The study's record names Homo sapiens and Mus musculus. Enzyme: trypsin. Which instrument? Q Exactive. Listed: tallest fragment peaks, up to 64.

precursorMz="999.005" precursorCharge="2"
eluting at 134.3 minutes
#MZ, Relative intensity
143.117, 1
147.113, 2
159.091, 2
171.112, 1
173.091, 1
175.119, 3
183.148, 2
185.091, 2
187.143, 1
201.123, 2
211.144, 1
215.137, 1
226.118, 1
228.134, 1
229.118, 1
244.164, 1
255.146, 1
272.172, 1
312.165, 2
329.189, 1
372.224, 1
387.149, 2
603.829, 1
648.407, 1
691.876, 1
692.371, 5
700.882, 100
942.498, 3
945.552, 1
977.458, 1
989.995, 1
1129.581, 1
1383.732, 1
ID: [Gln->pyro-Glu]-QVPSSDPPRFQFLWGPR [90%]
Molecular formula: C94H133N25O24
Share of listed intensity explained: 82%
Backbone bonds with an ion: 5 of 16
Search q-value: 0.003
Protein's organism: Homo sapiens
Measured neutral mass: 1995.995 Da
Order taken from the database: Q1-D6, R9-W14
Annotation:
m/z 175.12: y1+
m/z 272.17: y2+
m/z 329.19: y3+
m/z 603.83: y9++
m/z 700.88: y11++
m/z 255.15: y2-NH3+
m/z 312.17: y3-NH3+
m/z 1383.73: y11-NH3+
m/z 692.37: y11-NH3++
m/z 990.00: p-H2O++
m/z 185.09: internal PS
m/z 387.15: internal PSSD
m/z 159.09: imm W